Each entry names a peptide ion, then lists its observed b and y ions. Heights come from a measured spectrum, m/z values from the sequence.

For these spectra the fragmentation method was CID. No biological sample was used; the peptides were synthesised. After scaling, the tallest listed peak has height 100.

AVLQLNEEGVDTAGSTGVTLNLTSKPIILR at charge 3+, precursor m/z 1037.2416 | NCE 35
288.203	1	y2
370.263	1	y6++
401.287	1	y3
412.255	3	b4
464.303	1	y8++
514.371	1	y4
525.340	6	b5
577.866	1	y10++
611.424	5	y5
634.408	1	y11++
639.382	4	b6
684.932	4	y12++
734.466	2	y13++
739.519	2	y6
762.977	1	y14++
768.425	5	b7
813.501	5	y15++
826.551	2	y7
857.017	5	y16++
885.528	23	y17++
897.468	6	b8
921.046	12	y18++
927.599	2	y8
954.489	4	b9
971.570	20	y19++
1029.084	34	y20++
1040.683	1	y9
1053.557	3	b10
1078.618	17	y21++
1107.129	88	y22++
1154.726	2	y10
1168.584	2	b11
1171.650	64	y23++
1236.171	39	y24++
1267.810	1	y11
1269.632	2	b12
1293.193	100	y25++
1340.669	6	b13
1349.735	59	y26++
1355.219	1	b27++
1368.857	2	y12
1397.691	1	b14
1411.761	1	b28++
1413.764	14	y27++
1467.926	1	y13
1470.306	5	y28++
1484.723	1	b15
1519.840	1	y29++
1524.947	1	y14
1585.770	1	b16
1625.995	1	y15
1642.792	1	b17
1713.027	1	y16
1741.860	1	b18
1770.048	1	y17
1841.085	1	y18
1942.133	1	y19

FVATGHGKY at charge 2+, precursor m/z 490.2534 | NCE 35
182.081	20	y1
247.144	42	b2
252.632	1	y4++
281.143	1	y5++
310.176	12	y2
318.181	7	b3
331.666	1	y6++
335.669	1	b7++
367.185	34	y7++
367.198	34	y3
399.716	39	b8++
416.719	5	y8++
419.229	5	b4
476.250	8	b5
504.257	4	y4
561.278	13	y5
613.309	8	b6
662.326	21	y6
670.331	24	b7
733.363	100	y7
798.426	28	b8
832.431	3	y8

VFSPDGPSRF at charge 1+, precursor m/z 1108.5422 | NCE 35
506.272	1	y4
546.256	6	b5
563.294	100	y5
678.321	1	y6
775.373	1	y7
862.405	1	y8
943.463	5	b9
1009.474	2	y9

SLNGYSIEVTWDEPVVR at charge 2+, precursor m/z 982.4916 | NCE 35
315.166	1	b3
372.188	1	b4
373.256	3	y3
470.309	38	y4
501.256	1	y8++
535.251	4	b5
599.351	26	y5
615.312	1	y10++
622.283	3	b6
714.378	37	y6
715.370	8	y12++
735.367	4	b7
825.412	2	y14++
864.410	7	b8
882.434	11	y15++
900.457	61	y7
963.478	19	b9
1001.505	100	y8
1064.526	11	b10
1100.573	41	y9
1229.616	67	y10
1250.605	7	b11
1342.700	21	y11
1365.632	15	b12
1429.732	40	y12
1494.675	20	b13
1591.728	1	b14
1592.796	2	y13
1649.817	6	y14
1690.796	1	b15
1763.860	1	y15
1789.864	8	b16

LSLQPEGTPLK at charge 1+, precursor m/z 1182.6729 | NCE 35
357.250	9	y3
442.266	2	b4
458.297	4	y4
515.319	15	y5
539.319	1	b5
644.361	2	y6
668.361	2	b6
725.383	3	b7
741.414	100	y7
826.430	25	b8
869.473	3	y8
923.483	1	b9
982.557	13	y9
1036.567	8	b10
1069.589	5	y10

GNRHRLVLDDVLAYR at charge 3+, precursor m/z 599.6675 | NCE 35
172.072	1	b2
175.119	6	y1
205.113	1	y3++
233.119	2	b4++
311.170	9	b5++
311.190	9	y5++
328.173	8	b3
338.182	6	y2
367.712	5	b6++
409.219	30	y3
417.246	4	b7++
426.217	3	y7++
465.232	13	b4
473.788	6	b8++
482.759	15	y8++
522.303	41	y4
531.302	100	b9++
532.293	43	y9++
588.815	92	b10++
588.835	92	y10++
621.333	66	b5
621.372	66	y5
638.349	16	b11++
666.885	7	y11++
694.891	17	b12++
730.410	40	b13++
734.417	5	b6
735.415	42	y12++
736.399	72	y6
811.942	32	b14++
813.465	5	y13++
833.485	3	b7
851.426	20	y7
870.487	5	y14++
946.569	1	b8
964.510	15	y8
1061.596	1	b9
1063.578	5	y9
1176.623	4	b10
1176.662	4	y10

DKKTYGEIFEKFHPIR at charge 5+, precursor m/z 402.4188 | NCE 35
122.568	1	b2++
144.605	1	y2++
158.429	3	b4+++
174.776	1	y4+++
175.119	24	y1
186.616	2	b3++
223.799	2	y5+++
237.140	9	b4++
244.129	8	b2
261.661	10	y4++
266.498	2	y6+++
288.203	57	y2
312.499	1	b8+++
318.671	3	b5++
335.195	8	y5++
347.182	3	b6++
361.522	3	b9+++
372.224	16	b3
385.256	100	y3
396.229	1	y9+++
399.243	1	y6++
404.536	1	b10+++
411.703	13	b7++
447.235	3	b11+++
458.251	76	y11+++
463.764	51	y7++
468.245	36	b8++
473.272	6	b4
496.257	8	b12+++
522.315	18	y4
537.298	41	y8++
546.288	7	y13+++
574.295	1	b14+++
588.986	2	y14+++
593.840	23	y9++
606.301	3	b10++
636.335	2	b5
658.362	5	y10++
669.383	11	y5
670.348	5	b11++
686.872	11	y11++
693.357	4	b6
743.882	1	b12++
768.404	1	y12++
797.478	1	y6
812.412	1	b13++
822.399	7	b7
917.480	1	b15++
926.521	1	y7
935.483	4	b8
1073.589	1	y8
1082.552	1	b9
1211.594	1	b10
1339.689	1	b11

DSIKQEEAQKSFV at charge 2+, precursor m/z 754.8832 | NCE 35
265.155	5	y2
316.150	4	b3
340.192	1	y6++
351.177	1	b6++
352.187	5	y3
444.245	6	b4
451.217	2	b8++
469.235	1	y8++
480.282	38	y4
515.246	8	b9++
533.264	2	y9++
572.304	21	b5
579.293	7	b10++
597.312	42	y10++
608.340	17	y5
622.810	50	b11++
653.854	11	y11++
679.377	37	y6
696.344	100	b12++
697.370	91	y12++
701.346	22	b6
808.420	21	y7
830.389	31	b7
901.426	25	b8
937.463	27	y8
1029.485	69	b9
1065.521	30	y9
1157.580	40	b10
1193.616	15	y10
1244.612	6	b11
1306.700	1	y11
1391.680	1	b12
1393.732	1	y12

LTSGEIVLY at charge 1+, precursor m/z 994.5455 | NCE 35
295.165	1	y2
302.171	1	b3
359.193	1	b4
394.234	1	y3
488.235	7	b5
507.318	2	y4
601.319	20	b6
636.360	1	y5
693.382	1	y6
700.388	72	b7
780.414	4	y7
813.472	100	b8
881.461	1	y8

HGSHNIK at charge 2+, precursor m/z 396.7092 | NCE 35
147.113	35	y1
195.088	39	b2
210.093	2	b4++
256.153	2	y4++
260.197	14	y2
267.114	90	b5++
282.120	10	b3
323.656	58	b6++
328.180	9	y6++
374.240	33	y3
419.179	14	b4
511.299	13	y4
533.221	31	b5
598.331	32	y5
646.306	100	b6
655.352	81	y6

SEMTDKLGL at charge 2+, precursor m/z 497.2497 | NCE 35
189.123	26	y2
217.082	56	b2
273.168	1	y5++
302.207	4	y3
323.692	1	y6++
348.122	12	b3
389.212	28	y7++
403.192	1	b7++
430.302	5	y4
431.702	43	b8++
449.170	10	b4
453.734	5	y8++
545.329	25	y5
564.197	4	b5
646.377	62	y6
692.292	5	b6
777.417	100	y7
805.376	19	b7
862.398	14	b8
906.460	1	y8

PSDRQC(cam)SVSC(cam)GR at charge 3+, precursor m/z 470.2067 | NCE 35
175.119	5	y1
185.092	4	b2
232.140	3	y2
240.105	4	y4++
289.639	2	y5++
292.643	2	b5++
300.119	3	b3
333.155	2	y6++
372.658	13	b6++
392.171	28	y3
413.171	7	y7++
416.174	14	b7++
465.709	6	b8++
477.200	3	y8++
479.203	53	y4
509.225	9	b9++
555.251	23	y9++
578.271	40	y5
584.279	15	b5
612.764	39	y10++
617.751	9	b11++
656.280	100	y11++
665.304	12	y6
744.309	1	b6
825.334	4	y7
831.341	4	b7
930.410	2	b8
1017.442	1	b9

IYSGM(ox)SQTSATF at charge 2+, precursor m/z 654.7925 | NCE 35
267.134	57	y2
277.155	17	b2
338.171	7	y3
364.187	14	b3
421.208	4	b4
425.203	24	y4
526.251	53	y5
568.244	47	b5
655.276	1	b6
741.341	43	y7
783.334	59	b7
884.382	37	b8
888.377	4	y8
945.398	13	y9
971.414	22	b9
1032.430	8	y10
1042.451	100	b10
1143.499	58	b11